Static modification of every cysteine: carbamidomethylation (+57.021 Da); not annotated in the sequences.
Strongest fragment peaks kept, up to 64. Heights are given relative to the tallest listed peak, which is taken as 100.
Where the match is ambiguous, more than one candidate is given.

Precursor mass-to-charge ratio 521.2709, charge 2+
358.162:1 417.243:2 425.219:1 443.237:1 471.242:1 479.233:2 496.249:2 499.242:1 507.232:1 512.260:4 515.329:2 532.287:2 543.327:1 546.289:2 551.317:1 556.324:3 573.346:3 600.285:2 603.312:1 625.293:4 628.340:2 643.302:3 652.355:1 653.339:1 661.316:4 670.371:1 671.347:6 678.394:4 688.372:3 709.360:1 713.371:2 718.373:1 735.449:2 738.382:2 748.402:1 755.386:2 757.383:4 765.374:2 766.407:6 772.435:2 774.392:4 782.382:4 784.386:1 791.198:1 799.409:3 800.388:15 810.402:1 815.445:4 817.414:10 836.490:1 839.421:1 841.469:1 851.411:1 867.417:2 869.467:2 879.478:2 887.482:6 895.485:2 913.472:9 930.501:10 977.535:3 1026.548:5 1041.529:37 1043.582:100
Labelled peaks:
y3 417.243
b4-NH3 479.233
b4 496.249
parent-H2O^2 512.260
y4 546.289
b5 625.293
y5-H2O 643.302
y5 661.316
b6 738.382
y6-NH3 757.383
y6 774.392
a7 839.421
b7 867.417
y7-NH3 913.472
y7 930.501
parent 1041.529
Possible peptides:
1. (-17.03)-QRIDELER - very high, 99%
Mods: cyclisation to pyroglutamate on the N-terminus
Elemental formula: C43H72N14O16
Theoretical neutral mass: 1040.5251 Da
Cleavages seen: 7 of 7
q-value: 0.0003
Precursor neutral mass: 1040.527 Da

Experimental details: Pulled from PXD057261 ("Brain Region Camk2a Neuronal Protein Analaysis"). Sample organism: Mus musculus. Sample conditions: extract: BONCAT-labelled protein enrichment (DBCO beads). Cleavage enzyme: trypsin. Note that the instrument was timsTOF Pro.